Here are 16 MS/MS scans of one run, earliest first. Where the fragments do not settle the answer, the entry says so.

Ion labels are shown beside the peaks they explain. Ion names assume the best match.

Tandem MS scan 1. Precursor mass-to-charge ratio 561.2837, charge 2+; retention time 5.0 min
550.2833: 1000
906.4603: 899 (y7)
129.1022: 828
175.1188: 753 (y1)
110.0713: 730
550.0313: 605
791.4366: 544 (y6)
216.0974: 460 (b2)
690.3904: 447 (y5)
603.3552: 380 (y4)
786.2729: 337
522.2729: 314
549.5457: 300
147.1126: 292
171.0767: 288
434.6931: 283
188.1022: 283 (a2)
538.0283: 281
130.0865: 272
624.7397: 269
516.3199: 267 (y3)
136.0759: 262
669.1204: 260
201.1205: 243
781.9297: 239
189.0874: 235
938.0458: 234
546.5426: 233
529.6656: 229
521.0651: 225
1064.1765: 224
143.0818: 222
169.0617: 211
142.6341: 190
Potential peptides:
1) NTDTSSVK(gg)R [strong, 95%]
Modifications: a diglycine remnant of ubiquitin on K8
Intensity explained: 31%
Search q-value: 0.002
Order not shown by the fragments: N1-T2, V7-K8

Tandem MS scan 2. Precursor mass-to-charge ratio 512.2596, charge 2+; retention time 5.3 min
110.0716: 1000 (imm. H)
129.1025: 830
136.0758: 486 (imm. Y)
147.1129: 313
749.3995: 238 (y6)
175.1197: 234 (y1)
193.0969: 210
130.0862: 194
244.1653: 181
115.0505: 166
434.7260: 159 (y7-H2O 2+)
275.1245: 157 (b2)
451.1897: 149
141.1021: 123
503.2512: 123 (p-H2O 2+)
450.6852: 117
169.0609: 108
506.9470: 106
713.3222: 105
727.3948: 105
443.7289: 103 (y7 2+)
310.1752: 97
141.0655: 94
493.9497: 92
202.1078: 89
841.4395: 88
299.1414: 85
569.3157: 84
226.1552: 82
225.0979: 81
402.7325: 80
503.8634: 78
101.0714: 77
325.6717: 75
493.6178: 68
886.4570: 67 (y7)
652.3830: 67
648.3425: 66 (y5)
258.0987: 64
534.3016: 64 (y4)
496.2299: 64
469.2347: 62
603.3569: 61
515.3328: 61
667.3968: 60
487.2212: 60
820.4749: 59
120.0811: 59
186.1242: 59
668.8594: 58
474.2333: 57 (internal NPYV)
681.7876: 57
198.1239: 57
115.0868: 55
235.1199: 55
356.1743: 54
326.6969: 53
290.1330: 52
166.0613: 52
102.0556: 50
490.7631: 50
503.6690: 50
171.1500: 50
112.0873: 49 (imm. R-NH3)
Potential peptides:
1) HHTNPYVR [moderate, 80%]

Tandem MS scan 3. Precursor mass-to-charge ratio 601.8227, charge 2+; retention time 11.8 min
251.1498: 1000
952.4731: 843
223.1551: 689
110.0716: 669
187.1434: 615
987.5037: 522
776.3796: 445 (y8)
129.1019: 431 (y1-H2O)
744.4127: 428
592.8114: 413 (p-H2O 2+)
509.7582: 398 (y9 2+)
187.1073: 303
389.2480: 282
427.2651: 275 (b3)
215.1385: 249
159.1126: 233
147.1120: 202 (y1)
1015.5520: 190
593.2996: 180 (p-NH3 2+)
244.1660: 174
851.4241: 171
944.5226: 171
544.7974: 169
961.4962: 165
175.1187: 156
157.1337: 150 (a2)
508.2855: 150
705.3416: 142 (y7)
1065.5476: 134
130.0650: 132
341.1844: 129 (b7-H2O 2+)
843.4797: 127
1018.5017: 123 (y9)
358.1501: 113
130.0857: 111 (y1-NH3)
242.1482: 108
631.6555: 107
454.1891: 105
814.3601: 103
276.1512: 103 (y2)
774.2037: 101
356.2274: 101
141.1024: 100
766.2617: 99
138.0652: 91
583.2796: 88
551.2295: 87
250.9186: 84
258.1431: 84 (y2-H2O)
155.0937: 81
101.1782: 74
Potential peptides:
1) ALK(gg)ASGGDIEK [strong, 85%]
Modifications: a diglycine remnant of ubiquitin on K3
Intensity explained: 26%
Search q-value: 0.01
Order not shown by the fragments: A1-L2, S5-I9

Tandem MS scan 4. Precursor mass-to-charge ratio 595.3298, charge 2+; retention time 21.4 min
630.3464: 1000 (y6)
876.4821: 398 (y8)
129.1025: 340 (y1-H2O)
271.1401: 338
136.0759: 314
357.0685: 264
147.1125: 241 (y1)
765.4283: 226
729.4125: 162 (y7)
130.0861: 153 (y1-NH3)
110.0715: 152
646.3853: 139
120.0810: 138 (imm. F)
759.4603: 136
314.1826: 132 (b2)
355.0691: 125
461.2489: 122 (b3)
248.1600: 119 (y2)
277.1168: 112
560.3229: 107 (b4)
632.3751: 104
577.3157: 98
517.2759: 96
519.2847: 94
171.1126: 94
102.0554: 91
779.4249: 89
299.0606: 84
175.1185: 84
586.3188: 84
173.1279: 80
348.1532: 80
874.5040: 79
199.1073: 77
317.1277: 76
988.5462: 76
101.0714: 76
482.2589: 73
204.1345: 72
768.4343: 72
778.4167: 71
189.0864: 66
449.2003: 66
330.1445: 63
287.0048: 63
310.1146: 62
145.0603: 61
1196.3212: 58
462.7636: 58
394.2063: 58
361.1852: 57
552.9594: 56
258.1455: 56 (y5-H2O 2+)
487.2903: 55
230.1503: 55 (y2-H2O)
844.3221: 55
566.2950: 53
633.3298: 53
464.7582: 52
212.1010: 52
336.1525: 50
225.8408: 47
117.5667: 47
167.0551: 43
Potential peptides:
1) AK(gg)FVPPTSTK [moderate, 65%]

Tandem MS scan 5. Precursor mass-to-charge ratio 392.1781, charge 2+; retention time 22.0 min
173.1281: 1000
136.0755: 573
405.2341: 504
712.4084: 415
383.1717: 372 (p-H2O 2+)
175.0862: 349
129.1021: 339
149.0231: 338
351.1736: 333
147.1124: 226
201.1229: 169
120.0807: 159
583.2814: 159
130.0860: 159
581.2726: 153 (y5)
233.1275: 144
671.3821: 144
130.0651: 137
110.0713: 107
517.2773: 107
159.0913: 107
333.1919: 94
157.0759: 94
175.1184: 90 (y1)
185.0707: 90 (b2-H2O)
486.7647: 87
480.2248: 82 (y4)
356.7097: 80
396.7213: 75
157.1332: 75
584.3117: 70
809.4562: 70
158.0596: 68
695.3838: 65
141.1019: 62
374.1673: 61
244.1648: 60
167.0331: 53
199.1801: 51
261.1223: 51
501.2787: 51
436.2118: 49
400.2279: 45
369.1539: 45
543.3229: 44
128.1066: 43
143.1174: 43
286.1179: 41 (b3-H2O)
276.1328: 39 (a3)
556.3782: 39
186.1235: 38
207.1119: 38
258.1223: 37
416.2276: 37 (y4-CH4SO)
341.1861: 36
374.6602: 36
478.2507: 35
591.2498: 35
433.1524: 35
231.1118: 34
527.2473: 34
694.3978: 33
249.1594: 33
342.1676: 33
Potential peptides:
1) MATTGM(ox)R [weak, 45%]

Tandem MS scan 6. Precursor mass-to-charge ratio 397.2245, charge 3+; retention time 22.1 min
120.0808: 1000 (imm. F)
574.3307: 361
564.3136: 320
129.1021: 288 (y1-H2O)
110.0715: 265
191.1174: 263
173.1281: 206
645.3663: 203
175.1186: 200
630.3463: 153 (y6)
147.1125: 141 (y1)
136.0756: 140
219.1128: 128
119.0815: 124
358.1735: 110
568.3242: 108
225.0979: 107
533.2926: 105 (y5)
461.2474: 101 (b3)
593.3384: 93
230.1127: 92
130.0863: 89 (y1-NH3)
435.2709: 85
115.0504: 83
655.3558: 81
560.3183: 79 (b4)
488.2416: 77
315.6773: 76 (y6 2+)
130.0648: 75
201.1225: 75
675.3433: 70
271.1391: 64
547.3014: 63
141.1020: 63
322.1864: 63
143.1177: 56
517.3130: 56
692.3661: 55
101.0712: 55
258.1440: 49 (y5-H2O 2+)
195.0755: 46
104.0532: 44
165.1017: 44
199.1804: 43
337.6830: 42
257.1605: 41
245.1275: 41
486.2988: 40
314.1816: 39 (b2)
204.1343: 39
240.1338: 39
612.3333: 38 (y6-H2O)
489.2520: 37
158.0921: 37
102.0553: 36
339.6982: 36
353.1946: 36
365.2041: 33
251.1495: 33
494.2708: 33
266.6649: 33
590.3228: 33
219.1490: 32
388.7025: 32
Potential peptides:
1) AK(gg)FVPPTSTK [moderate, 70%]

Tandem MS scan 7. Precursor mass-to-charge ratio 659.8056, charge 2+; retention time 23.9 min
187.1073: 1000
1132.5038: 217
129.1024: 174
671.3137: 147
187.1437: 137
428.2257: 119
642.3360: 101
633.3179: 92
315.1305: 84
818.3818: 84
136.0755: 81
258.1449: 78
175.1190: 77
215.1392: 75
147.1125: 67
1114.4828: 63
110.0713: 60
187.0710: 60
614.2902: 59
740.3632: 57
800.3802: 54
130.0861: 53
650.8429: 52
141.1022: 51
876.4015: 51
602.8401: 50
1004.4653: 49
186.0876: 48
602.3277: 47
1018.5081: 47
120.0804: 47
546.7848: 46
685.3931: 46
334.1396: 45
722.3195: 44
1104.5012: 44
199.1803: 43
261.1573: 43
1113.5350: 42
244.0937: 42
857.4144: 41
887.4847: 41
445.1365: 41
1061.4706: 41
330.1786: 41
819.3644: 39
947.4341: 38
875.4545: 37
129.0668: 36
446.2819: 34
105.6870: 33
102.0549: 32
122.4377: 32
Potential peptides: no peptide assigned

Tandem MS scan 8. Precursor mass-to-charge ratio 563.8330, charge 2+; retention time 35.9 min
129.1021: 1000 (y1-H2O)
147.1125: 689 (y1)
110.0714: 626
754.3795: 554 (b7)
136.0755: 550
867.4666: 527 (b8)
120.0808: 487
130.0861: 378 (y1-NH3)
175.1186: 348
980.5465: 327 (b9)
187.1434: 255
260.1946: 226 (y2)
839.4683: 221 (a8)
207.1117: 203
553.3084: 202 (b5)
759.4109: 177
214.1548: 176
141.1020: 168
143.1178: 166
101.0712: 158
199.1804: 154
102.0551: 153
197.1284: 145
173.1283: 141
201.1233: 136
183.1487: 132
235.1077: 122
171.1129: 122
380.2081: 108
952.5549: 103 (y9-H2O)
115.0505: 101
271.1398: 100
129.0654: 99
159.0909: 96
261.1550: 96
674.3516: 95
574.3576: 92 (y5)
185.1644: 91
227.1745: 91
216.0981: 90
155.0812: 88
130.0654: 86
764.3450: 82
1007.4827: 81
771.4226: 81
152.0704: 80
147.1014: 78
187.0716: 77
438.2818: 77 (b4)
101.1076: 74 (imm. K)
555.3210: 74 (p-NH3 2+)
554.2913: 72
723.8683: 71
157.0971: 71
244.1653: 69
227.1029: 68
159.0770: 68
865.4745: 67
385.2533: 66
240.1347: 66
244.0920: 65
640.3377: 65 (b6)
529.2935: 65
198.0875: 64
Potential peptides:
1) RAPIDSNLLK [strong, 90%]
Modifications: none
Intensity explained: 40%
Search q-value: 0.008
Order not shown by the fragments: R1-I4

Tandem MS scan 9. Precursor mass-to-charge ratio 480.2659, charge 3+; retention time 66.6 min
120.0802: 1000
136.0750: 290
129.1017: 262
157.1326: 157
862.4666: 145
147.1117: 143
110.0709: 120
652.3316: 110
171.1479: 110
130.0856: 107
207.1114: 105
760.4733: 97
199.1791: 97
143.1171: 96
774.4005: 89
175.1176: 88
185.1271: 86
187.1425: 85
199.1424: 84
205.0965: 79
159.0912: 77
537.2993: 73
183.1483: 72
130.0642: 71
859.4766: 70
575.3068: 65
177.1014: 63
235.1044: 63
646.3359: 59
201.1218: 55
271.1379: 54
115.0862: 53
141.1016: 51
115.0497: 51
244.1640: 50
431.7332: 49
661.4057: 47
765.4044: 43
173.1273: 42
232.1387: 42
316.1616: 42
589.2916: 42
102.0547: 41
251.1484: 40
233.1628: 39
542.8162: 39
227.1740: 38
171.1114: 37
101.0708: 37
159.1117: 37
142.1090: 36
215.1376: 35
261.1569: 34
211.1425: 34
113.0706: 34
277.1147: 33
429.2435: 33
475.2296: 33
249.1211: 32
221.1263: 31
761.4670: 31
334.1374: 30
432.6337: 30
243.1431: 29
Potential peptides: no confident match

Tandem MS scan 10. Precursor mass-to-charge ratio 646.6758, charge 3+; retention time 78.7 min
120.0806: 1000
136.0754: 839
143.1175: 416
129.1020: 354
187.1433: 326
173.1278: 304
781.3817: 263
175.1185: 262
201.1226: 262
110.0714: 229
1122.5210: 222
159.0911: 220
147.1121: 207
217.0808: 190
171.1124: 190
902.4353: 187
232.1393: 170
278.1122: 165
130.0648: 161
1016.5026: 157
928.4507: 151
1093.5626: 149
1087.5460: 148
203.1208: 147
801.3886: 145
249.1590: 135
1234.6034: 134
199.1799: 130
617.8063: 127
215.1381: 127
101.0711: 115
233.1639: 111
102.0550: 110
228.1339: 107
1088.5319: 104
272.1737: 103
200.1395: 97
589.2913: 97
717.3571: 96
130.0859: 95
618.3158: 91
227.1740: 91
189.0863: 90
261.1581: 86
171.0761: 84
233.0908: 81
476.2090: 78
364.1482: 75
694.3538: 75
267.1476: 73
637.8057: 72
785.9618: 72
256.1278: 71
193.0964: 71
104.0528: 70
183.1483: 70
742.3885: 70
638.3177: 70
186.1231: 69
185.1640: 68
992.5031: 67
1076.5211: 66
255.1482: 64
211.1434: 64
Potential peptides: unassigned

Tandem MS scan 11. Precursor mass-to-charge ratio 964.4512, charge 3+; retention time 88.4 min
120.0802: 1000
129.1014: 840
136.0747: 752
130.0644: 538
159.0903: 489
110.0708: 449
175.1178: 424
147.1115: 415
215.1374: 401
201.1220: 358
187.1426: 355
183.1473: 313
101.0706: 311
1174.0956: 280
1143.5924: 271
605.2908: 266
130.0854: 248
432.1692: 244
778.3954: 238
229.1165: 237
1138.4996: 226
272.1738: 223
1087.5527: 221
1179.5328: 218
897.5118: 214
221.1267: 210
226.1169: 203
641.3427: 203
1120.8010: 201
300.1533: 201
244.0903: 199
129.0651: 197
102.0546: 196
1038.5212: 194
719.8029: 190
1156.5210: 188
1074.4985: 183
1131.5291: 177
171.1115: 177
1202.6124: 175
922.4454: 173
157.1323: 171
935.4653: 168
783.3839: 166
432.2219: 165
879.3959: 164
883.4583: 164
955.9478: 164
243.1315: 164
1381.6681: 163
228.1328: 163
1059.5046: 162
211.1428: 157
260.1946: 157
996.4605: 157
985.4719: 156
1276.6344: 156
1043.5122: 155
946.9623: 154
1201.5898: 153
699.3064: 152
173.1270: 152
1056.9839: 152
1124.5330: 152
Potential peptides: unidentified

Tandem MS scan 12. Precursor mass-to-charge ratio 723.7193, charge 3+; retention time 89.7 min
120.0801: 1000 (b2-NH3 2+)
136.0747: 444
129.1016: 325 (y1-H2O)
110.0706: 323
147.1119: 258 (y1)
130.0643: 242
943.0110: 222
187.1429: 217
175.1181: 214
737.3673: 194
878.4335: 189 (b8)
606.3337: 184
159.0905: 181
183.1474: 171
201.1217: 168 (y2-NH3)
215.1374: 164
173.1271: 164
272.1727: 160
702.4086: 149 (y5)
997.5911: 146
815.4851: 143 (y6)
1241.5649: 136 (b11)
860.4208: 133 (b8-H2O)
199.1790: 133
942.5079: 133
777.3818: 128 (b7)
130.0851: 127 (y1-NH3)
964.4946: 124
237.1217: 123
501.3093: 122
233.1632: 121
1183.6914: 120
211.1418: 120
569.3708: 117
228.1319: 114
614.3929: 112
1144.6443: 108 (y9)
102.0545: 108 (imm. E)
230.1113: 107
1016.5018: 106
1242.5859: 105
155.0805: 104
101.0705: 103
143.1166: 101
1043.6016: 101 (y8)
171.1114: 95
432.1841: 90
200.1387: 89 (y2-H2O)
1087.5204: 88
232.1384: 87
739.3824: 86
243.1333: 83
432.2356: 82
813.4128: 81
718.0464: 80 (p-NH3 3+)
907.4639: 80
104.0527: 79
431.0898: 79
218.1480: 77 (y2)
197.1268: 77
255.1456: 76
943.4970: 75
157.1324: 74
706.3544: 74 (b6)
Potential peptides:
1) RVDFSTATFTDILK(gg)ELAK [strong, 90%]
Modifications: a diglycine remnant of ubiquitin on K14
Intensity explained: 35%
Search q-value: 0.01
Order not shown by the fragments: R1-T6, K14-L16

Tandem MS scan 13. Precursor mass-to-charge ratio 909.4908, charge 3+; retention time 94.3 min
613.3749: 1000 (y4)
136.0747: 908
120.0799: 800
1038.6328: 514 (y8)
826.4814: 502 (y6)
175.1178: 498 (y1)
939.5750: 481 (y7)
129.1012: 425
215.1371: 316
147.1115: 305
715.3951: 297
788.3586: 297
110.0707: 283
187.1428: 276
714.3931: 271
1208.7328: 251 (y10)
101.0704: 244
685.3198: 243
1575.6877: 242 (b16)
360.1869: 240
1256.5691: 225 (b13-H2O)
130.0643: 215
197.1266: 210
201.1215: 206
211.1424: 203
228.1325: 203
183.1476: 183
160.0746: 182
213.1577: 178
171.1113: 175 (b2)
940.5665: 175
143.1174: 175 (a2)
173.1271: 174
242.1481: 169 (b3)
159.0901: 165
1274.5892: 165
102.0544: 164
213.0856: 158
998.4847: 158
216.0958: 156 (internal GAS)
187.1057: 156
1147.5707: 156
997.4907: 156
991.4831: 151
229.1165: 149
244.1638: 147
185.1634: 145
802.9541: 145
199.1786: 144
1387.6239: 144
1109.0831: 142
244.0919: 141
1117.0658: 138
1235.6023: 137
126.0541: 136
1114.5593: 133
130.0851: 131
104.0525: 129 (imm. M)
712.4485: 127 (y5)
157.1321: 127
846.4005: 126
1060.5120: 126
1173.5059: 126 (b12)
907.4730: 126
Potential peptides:
1) IGASSIDLDDADTLMGIVLNVPVK(gg)R [strong, 90%]
Modifications: a diglycine remnant of ubiquitin on K24
Intensity explained: 31%
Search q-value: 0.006
Order not shown by the fragments: I1-G2, S4-D12, T13-M15, P22-K24

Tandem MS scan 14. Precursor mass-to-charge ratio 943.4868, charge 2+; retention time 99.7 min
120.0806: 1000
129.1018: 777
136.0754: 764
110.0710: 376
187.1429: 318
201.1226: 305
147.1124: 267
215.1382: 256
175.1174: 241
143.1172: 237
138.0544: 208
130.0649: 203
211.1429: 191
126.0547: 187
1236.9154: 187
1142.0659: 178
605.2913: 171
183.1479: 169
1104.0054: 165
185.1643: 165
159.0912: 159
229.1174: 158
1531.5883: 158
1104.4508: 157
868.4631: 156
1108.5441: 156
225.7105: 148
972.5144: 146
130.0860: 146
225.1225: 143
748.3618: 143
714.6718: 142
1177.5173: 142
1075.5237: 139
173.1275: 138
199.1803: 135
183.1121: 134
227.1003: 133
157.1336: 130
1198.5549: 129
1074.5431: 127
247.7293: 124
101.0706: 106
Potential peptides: unassigned

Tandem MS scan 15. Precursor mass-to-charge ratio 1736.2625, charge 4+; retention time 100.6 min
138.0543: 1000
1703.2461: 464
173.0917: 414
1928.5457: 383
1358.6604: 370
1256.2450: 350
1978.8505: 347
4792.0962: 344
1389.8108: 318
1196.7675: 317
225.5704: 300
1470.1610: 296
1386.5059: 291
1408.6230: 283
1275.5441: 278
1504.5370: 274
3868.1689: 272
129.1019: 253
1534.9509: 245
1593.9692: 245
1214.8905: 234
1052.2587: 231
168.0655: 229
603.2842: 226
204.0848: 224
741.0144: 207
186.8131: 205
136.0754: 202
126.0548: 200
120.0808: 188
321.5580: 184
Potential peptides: unassigned

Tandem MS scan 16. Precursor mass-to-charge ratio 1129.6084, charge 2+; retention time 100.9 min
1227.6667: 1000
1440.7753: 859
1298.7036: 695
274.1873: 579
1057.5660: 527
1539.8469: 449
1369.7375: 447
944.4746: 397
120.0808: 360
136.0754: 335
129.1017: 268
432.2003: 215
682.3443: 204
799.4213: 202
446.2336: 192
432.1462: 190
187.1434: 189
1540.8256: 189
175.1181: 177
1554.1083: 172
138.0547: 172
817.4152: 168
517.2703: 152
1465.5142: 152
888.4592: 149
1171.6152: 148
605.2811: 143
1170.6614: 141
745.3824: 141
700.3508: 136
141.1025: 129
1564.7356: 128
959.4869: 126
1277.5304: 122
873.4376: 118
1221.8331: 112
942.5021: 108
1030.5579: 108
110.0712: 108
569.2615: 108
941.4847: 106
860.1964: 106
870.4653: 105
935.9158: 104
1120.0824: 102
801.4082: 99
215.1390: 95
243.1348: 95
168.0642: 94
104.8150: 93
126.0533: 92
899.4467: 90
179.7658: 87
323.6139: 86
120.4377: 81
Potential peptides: not identified

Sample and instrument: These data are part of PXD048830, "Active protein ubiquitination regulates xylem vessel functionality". The sample derives from Arabidopsis thaliana. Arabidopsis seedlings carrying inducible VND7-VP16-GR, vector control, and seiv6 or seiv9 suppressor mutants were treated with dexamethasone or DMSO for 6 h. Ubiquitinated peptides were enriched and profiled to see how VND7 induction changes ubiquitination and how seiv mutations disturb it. Urea lysis, filter-aided trypsin digestion, K-ε-GG immunoaffinity enrichment of ubiquitinated peptides, label-free; EASY-nLC 1200 C18 115 min gradient, Q Exactive Plus, data-dependent TOP15. Sample conditions: material: seedling; treatment: dexamethasone (DEX); dose: 10 uM; time: 6 h; medium: Murashige and Skoog medium; extract: ubiquitin remnant (K-ε-GG) peptide immunoprecipitation. Proteins were subjected to digestion with trypsin. Which instrument and fragmentation? Q Exactive Plus and HCD.